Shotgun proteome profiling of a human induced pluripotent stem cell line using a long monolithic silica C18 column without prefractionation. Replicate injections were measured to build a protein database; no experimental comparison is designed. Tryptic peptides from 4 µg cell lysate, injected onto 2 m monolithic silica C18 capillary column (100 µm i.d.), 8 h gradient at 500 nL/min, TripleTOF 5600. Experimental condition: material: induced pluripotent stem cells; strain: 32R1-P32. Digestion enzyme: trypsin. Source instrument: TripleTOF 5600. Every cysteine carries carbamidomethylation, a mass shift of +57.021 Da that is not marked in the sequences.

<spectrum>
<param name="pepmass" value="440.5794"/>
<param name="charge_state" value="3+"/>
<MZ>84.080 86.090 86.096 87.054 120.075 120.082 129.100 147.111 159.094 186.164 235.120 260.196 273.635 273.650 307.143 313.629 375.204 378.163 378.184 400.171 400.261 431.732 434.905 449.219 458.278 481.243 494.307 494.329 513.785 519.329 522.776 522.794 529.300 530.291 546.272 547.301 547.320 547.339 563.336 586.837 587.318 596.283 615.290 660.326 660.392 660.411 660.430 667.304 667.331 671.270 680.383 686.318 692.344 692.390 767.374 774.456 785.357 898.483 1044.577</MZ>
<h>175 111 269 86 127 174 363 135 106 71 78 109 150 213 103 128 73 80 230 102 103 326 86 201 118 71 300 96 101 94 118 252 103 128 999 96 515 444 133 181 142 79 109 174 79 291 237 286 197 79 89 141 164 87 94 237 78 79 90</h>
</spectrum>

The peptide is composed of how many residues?
Peptide length = 12 residues.

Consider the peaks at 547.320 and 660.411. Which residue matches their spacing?
Taking the difference yields 113.091, in agreement with leucine or isoleucine (L/I), residue mass 113.084.

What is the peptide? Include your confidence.
1. KATVFLNPAACK - high

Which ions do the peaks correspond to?
147.111 y1, 307.143 y2, 378.184 y3, 449.219 y4, 546.272 y5, 273.635 y5++, 660.326 y6, 400.261 b4, 547.320 b5, 660.411 b6, 774.456 b7, 587.318 b11++, 530.291 b5-NH3, 519.329 a5, 434.905 parent-NH3+++, 375.204 internal FLN, 84.080 imm. K-NH3, 86.096 imm. L/I, 120.082 imm. F

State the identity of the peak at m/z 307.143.
The identity of the m/z 307.143 peak is y2: the last 2 residues (CK), charge 1+.

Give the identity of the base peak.
Peak at m/z 546.272, assigned y5: the last 5 residues (PAACK), charge 1+.

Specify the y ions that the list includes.
y1, y2, y3, y4, y5 and y6.

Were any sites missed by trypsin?
No cut occurred after K1, so the count is 1.